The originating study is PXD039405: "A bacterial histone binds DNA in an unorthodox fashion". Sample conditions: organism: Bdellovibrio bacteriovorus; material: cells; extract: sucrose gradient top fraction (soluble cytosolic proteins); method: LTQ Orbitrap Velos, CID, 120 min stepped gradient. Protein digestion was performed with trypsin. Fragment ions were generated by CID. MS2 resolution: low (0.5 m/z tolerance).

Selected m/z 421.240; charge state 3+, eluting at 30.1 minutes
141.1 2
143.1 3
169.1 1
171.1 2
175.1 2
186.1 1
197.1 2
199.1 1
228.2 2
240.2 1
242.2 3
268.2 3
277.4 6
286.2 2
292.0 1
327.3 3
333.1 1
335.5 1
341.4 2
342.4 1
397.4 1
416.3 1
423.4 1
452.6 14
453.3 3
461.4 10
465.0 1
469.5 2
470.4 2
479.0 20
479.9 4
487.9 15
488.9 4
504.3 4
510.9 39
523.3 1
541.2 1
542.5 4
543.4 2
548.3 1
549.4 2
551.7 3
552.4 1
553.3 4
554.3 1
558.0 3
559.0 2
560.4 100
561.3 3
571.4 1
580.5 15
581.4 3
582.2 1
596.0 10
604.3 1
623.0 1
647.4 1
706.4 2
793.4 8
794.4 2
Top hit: AAVVQPGQQHVK, probability 0.99
Modified residues: none
Formula: C55H92N18O16
Calculated mass: 1260.6939 Da
Share of listed intensity explained: 53%
Bond coverage: 5 of 11
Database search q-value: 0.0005
Protein: L-glutamate gamma-semialdehyde dehydrogenase (B9G79_12515, A0A1Z3NA48)
Organism: Bdellovibrio bacteriovorus
Order taken from the database: P6-K12
What each peak is:
y7: 793.4
y8^2: 461.4
y9^2: 510.9
y10^2: 560.4
y11^2: 596.0
b2: 143.1
b3: 242.2
b4: 341.4
y7 iso1: 794.4